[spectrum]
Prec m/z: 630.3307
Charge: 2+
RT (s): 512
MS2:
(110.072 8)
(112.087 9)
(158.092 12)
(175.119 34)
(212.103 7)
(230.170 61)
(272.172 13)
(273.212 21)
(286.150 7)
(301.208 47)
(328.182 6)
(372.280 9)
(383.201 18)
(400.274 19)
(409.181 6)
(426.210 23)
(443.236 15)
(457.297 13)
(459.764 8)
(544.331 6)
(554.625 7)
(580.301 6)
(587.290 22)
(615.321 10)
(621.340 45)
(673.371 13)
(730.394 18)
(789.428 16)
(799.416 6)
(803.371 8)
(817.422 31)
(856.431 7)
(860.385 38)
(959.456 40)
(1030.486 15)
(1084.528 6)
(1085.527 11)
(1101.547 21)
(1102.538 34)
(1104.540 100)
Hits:
  [+229.1629]-AVGSEGSPGGGR	99%
Mods: a TMT 6/10/11-plex tag on the N-terminus; Chemical formula: C48[13C]4H87N16[15N]O19; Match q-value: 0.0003; From protein: EF-hand domain family member D2 (EFHD2, A0A8V0ZGC5); Location: 44-55; Precursor neutral mass: 1258.647 Da; Residues the ladder does not order: P8-G11
Identified fragments: imm. R-NH3 112.087, y1-NH3 158.092, y1 175.119, internal-PGG 212.103, tag ion 230.170, a1 273.212, b1 301.208, a2 372.280, b2 400.274, y5-NH3 426.210, y5 443.236, b3 457.297, b4 544.331, y7 587.290, b5 673.371, b6 730.394, a7 789.428, b7-H2O 799.416, y9 803.371, b7 817.422, y10 860.385, y11 959.456

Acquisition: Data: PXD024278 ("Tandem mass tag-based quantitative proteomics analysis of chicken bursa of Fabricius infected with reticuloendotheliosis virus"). Organism(s): Gallus gallus. Protease used: trypsin. Peptides were fragmented with HCD and the spectra were recorded on Q Exactive Plus.